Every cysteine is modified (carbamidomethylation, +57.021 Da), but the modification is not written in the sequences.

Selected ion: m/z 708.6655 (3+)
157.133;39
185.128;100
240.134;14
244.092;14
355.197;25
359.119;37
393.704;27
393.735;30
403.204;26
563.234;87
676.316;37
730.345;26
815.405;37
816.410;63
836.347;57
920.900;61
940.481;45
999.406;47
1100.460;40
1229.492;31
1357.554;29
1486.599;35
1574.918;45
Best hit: LAVPEKEQETYCICGNGR, very high, 99%
Modifications: only the fixed ones
Precursor error: -1.4 ppm
Cleavages seen: 11 of 17
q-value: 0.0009
Protein: Alpha-2-macroglobulin (A2M, Q7SIH1)
Protein positions: 837-854
Protein's organism: Bos taurus
Observed mass: 2122.975 Da
Order not shown by the fragments: L1-A2, P4-K6, G15-R18
Peak assignments:
157.133;39 a2
185.128;100 b2
240.134;14 n/a
244.092;14 n/a
355.197;25 internal-PEK
359.119;37 n/a
393.704;27 n/a
393.735;30 n/a
403.204;26 y4
563.234;87 y5
676.316;37 y6
730.345;26 n/a
815.405;37 n/a
816.410;63 n/a
836.347;57 y7
920.900;61 y15²⁺
940.481;45 n/a
999.406;47 y8
1100.460;40 y9
1229.492;31 y10
1357.554;29 y11
1486.599;35 y12
1574.918;45 n/a

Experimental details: The sample was sourced from Bos taurus. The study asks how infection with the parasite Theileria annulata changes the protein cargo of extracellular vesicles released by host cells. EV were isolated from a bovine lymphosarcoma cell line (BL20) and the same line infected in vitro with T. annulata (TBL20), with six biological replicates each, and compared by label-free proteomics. The sample: strain: TBL20 (BL20 infected with Theileria annulata Hissar); material: extracellular vesicles from culture supernatant; treatment: Theileria annulata infection; time: 12 hours conditioning; medium: RPMI with 20% EV-depleted fetal calf serum; extract: ultracentrifugation EV pellet, tryptic digest. Proteolytic enzyme: trypsin. Instrument | Q Exactive.